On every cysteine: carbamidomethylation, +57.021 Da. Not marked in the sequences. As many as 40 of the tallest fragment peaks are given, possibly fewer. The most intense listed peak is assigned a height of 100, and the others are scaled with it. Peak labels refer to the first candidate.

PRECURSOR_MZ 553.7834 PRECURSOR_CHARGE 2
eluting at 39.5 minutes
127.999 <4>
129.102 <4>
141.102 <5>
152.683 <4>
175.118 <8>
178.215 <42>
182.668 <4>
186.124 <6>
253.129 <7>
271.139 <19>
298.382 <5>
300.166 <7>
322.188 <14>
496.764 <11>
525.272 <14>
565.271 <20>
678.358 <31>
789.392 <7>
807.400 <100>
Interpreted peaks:
* 175.118 = y1 +R
* 322.188 = y2 +F
* 565.271 = y4 +NE
* 678.358 = y5 +L
* 807.400 = y6 +E
* 525.272 = y7^2+ +K(gg)
* 300.166 = b2 +GK(gg)
* 789.392 = y6-18
Matches:
1) GK(gg)ELNEFR (prob. 0.99)
Molecular formula: C47H75N15O16
Intensity explained: 64%
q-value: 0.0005
Protein match: Prefoldin subunit 2 (PFDN2, Q9UHV9)
Protein's organism: Homo sapiens
Observed mass: 1105.552 Da
Residues whose order the peaks leave open: N5-E6

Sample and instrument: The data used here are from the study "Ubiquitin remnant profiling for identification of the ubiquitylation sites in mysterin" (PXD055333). This sample is of Homo sapiens origin. Sample details: strain: HEK293T; material: cells; genotype: mysterin RING finger and RZ finger mutant (H4014N/H4509A) overexpression; extract: K-ε-GG ubiquitin remnant peptide enrichment. Digestion enzyme: trypsin. Instrument: Orbitrap Fusion Lumos; fragmentation: HCD.